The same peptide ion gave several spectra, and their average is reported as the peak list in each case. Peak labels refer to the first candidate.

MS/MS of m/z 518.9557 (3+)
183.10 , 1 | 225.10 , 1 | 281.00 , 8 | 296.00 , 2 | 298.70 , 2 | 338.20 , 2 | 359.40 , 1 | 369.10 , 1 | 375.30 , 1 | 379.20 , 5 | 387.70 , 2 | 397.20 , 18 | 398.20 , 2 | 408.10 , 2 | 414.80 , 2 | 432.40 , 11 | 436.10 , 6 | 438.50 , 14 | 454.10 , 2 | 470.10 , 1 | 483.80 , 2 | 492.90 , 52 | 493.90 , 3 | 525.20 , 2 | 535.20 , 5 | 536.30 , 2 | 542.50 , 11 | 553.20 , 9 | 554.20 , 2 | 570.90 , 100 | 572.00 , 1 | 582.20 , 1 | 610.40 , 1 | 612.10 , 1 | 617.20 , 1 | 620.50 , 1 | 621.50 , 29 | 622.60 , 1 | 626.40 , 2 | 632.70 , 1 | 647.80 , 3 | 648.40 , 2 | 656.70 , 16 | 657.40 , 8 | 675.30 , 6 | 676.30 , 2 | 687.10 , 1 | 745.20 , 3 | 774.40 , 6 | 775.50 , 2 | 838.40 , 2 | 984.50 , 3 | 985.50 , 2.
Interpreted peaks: 675.30 is y5 | 774.40 is y6 | 984.50 is y8 | 492.90 is y8²⁺ | 542.50 is y9²⁺ | 570.90 is y10²⁺ | 621.50 is y11²⁺ | 414.80 is y11³⁺ | 656.70 is y12²⁺ | 438.50 is y12³⁺ | 397.20 is b4-H2O | 454.10 is b5-H2O | 553.20 is b6-H2O | 398.20 is b4-H2O+i | 554.20 is b6-H2O+i | 676.30 is y5+i | 775.50 is y6+i | 985.50 is y8+i
Call: ELATGVPIVYHLDK
Assignment confidence: almost certain, 99%
Next best: none in contention
Molecular formula: C72H115N17O21

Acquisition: The sample was taken from Schizosaccharomyces pombe. Peptides were fragmented with CID. Fragment m/z values are accurate only to about 0.5.